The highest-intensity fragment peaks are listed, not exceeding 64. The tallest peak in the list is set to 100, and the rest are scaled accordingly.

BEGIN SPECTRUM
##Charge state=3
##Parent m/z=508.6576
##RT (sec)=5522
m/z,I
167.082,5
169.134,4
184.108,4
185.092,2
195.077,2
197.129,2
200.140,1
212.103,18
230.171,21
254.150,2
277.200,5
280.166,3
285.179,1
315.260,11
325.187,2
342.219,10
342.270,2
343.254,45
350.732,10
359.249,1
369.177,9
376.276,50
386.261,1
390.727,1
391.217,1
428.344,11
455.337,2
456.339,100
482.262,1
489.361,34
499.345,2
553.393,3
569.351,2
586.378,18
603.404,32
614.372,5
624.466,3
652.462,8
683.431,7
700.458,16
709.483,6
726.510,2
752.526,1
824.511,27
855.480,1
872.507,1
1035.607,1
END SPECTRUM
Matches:
#1 [TMT6plex]-LIPVGDPNLK[TMT6plex] - 99%
Mods: a TMT 6/10/11-plex tag on the N-terminus and a TMT 6/10/11-plex tag on K10; Formula: C65[13C]8H124N14[15N]2O18; Species: Drosophila melanogaster; Neutral mass: 1522.951 Da
What each peak is:
- 376.276: y1
- 489.361: y2
- 603.404: y3
- 700.458: y4
- 350.732: y4(2+)
- 872.507: y6
- 343.254: b1
- 456.339: b2
- 553.393: b3
- 652.462: b4
- 709.483: b5
- 824.511: b6
- 1035.607: b8
- 359.249: y1-NH3
- 586.378: y3-NH3
- 683.431: y4-NH3
- 342.219: y4-NH3(2+)
- 855.480: y6-NH3
- 315.260: a1
- 428.344: a2
- 624.466: a4
- 169.134: PV-CO internal
- 184.108: PN-CO internal
- 197.129: PV internal
- 212.103: PN internal
- 254.150: PVG internal
- 325.187: PNL internal
- 369.177: PVGD internal
- 230.171: tag ion

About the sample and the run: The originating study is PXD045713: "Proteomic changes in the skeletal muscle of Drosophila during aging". The biological material was derived from Drosophila melanogaster. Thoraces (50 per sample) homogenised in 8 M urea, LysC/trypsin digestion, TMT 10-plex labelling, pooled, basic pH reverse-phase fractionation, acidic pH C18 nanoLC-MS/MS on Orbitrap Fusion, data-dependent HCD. Conditions of this sample: run type: fraction series; strain: w1118; material: thorax (skeletal muscle), male; mixed conditions: age 1 week and 8 weeks; fraction: 7. Proteins were cut into peptides with trypsin. Acquisition details: instrument Orbitrap Fusion, fragmentation HCD.